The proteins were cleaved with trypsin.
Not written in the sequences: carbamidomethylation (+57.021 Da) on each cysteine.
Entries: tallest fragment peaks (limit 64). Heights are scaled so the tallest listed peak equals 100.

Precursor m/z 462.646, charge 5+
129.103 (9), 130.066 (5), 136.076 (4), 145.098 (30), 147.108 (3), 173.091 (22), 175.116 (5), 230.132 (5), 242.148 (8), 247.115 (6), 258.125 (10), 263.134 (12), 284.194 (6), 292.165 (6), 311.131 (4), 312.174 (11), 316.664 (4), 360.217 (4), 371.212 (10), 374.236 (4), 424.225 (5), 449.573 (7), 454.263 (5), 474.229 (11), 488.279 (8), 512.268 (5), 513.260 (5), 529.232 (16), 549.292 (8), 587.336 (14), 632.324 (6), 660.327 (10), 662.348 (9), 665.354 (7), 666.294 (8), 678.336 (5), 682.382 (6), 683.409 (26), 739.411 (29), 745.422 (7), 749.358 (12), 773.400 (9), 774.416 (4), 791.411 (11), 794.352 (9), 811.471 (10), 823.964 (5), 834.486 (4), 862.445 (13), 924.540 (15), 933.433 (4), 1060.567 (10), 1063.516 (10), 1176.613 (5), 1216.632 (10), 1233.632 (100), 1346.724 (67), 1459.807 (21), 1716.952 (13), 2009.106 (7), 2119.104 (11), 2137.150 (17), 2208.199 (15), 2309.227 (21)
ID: TAEYKAWLLGLLRQHGCHR
Estimated confidence: 99%
Not ruled out: -
Modified residues: only the fixed ones
Formula: C103H161N33O26S
Explained intensity: 55%
Observed mass: 2308.194 Da
Residues whose order the peaks leave open: E3-K5, L12-R13, G16-C17
Identified fragments:
175.116,y1+
312.174,y2+
529.232,y4+
666.294,y5+
794.352,y6+
1063.516,y8+
1176.613,y9+
1233.632,y10+
1346.724,y11+
449.573,y11+++
1459.807,y12+
549.292,y13+++
1716.952,y14+
2137.150,y17+
2208.199,y18+
173.091,b2+
933.433,y7-NH3+
1216.632,y10-NH3+
665.354,y11-NH3++
2119.104,y17-H2O+
1060.567,y17-NH3++
145.098,a2+
258.125,int AW
292.165,int YK
136.076,Y immonium